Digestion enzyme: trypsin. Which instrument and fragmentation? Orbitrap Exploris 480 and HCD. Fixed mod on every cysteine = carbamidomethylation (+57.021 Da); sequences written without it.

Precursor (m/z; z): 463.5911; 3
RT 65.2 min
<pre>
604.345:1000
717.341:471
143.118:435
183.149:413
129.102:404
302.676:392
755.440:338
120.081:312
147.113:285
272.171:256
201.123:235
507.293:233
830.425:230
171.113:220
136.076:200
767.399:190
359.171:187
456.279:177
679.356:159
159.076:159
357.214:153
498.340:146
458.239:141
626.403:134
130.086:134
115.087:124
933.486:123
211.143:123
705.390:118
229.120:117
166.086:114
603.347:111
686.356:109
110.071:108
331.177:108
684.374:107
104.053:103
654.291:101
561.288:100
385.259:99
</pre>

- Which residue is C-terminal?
  Lysine [K].

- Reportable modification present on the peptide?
  No modification to report.

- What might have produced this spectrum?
  VEKVPMTPGGFVK, high, 99%

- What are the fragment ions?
  imm M: 104.053
imm F: 120.081
y1-H2O: 129.102
y1-NH3: 130.086
y1: 147.113
a2: 201.123
b2: 229.120
y6^2: 302.676
b3: 357.214
internal PGGF: 359.171
b4: 456.279
y9-H2O^2: 458.239
y5: 507.293
y6: 604.345
b6: 684.374
y7: 705.390
y9: 933.486

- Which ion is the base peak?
  m/z 604.345 represents y6, namely the last 6 residues (PGGFVK), charge 1+.